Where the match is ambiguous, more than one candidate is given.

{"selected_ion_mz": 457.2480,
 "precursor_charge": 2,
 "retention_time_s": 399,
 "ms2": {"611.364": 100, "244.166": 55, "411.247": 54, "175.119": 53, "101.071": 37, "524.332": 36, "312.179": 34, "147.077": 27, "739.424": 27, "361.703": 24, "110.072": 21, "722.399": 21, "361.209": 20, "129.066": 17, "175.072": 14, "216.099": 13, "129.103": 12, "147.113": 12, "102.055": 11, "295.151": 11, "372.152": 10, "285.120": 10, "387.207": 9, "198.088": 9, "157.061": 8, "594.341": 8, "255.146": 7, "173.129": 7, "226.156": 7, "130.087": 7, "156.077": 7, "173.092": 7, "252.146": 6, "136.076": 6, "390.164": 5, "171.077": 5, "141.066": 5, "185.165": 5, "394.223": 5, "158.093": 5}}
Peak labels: y5 611.364, imm(Q) 101.071, a2 147.077, y6 739.424, y6-NH3++ 361.703, y6-NH3 722.399, b2 175.072, b3-H2O 285.120, b2-H2O 157.061, y5-NH3 594.341, y2-NH3 255.146
Peptide call: SSQKNPRP 50%

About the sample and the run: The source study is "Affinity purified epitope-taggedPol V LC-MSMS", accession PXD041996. The biological source of the sample is Arabidopsis thaliana. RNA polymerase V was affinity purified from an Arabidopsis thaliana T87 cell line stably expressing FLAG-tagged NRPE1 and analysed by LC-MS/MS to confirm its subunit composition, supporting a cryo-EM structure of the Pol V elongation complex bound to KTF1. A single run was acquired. Anti-FLAG affinity purification of Pol V from T87 cells, anion exchange, filter-aided urea/IAA processing, trypsin digestion; C18 nanoLC 60 min gradient, Q Exactive data-dependent top 10 HCD. Conditions of this sample: strain: T87 cell line; material: cultured cells; genotype: stably expressing 3xFLAG-10xHis-NRPE1 and GFP; extract: anti-FLAG affinity purified Pol V complex; medium: JPL3 medium. Protease: trypsin. MS2 spectra: HCD, acquired on Q Exactive.